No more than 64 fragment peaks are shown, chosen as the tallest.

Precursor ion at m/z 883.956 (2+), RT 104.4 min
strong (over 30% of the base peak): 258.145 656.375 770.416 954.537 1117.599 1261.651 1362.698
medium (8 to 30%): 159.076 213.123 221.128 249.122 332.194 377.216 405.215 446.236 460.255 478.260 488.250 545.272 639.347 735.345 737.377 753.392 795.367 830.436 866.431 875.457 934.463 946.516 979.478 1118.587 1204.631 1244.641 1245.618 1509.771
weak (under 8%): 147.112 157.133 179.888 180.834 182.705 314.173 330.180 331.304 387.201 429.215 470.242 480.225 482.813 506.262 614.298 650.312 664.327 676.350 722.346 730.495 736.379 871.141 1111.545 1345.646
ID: TGVFTGSYAINPLNGQK (99%)
Mods: none
Share of listed intensity explained: 76%
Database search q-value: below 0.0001
From protein: Leucine--tRNA ligase (leuS, A0ABV1D9J6)
Residues: 300-316
Order not shown by the fragments: T1-G2, A9-I10, P12-L13, G15-Q16
Fragment assignments: y1 (147.112), b2 (159.076), FT-CO internal (221.128), FT internal (249.122), b3 (258.145), y3 (332.194), a4 (377.216), b4-H2O (387.201), b4 (405.215), y4-NH3 (429.215), y4 (446.236), b5-H2O (488.250), b5 (506.262), b6-H2O (545.272), y6-NH3 (639.347), b7 (650.312), y6 (656.375), y7-NH3 (753.392), y7 (770.416), b8-H2O (795.367), y9 (954.537), b10-H2O (979.478), b11 (1111.545), y10 (1117.599), y11 (1204.631), y12-NH3 (1244.641), y12 (1261.651), y13 (1362.698), y14 (1509.771)

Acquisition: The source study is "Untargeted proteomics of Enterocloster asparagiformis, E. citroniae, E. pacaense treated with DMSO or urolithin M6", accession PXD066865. Recorded for this sample: material: cell lysate; treatment: vehicle (DMSO); time: 4 h. The digestion used trypsin. The data come from Orbitrap Fusion.